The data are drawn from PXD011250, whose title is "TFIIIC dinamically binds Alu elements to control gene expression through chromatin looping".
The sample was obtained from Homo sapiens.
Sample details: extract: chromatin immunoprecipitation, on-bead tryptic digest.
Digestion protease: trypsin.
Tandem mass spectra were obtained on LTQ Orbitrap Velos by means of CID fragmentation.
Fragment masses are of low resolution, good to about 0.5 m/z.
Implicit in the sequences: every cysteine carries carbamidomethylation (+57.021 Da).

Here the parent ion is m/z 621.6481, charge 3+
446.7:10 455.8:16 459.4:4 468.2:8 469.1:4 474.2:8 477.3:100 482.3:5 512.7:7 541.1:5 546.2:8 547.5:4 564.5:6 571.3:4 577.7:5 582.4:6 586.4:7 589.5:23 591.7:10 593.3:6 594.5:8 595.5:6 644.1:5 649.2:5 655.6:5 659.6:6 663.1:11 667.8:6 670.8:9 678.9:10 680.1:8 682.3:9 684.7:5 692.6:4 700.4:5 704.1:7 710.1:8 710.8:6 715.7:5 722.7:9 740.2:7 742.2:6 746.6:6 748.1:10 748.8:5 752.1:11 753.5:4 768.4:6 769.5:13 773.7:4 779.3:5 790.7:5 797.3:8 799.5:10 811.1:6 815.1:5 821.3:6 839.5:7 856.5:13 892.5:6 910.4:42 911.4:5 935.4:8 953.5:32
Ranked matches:
* ELDHRTSGGLHAYPGPR, probability 0.75
Fragment matches:
446.7 10 unknown
455.8 16 y8^2+
459.4 4 unknown
468.2 8 unknown
469.1 4 unknown
474.2 8 unknown
477.3 100 b9^2+
482.3 5 unknown
512.7 7 unknown
541.1 5 unknown
546.2 8 unknown
547.5 4 unknown
564.5 6 unknown
571.3 4 unknown
577.7 5 unknown
582.4 6 unknown
586.4 7 unknown
589.5 23 unknown
591.7 10 unknown
593.3 6 unknown
594.5 8 unknown
595.5 6 unknown
644.1 5 unknown
649.2 5 unknown
655.6 5 unknown
659.6 6 unknown
663.1 11 unknown
667.8 6 unknown
670.8 9 unknown
678.9 10 unknown
680.1 8 unknown
682.3 9 unknown
684.7 5 unknown
692.6 4 unknown
700.4 5 unknown
704.1 7 unknown
710.1 8 unknown
710.8 6 unknown
715.7 5 unknown
722.7 9 unknown
740.2 7 unknown
742.2 6 unknown
746.6 6 unknown
748.1 10 unknown
748.8 5 unknown
752.1 11 b6
753.5 4 unknown
768.4 6 unknown
769.5 13 unknown
773.7 4 unknown
779.3 5 unknown
790.7 5 unknown
797.3 8 y7
799.5 10 unknown
811.1 6 unknown
815.1 5 unknown
821.3 6 unknown
839.5 7 b7
856.5 13 unknown
892.5 6 unknown
910.4 42 y8
911.4 5 y8 M+1
935.4 8 unknown
953.5 32 b9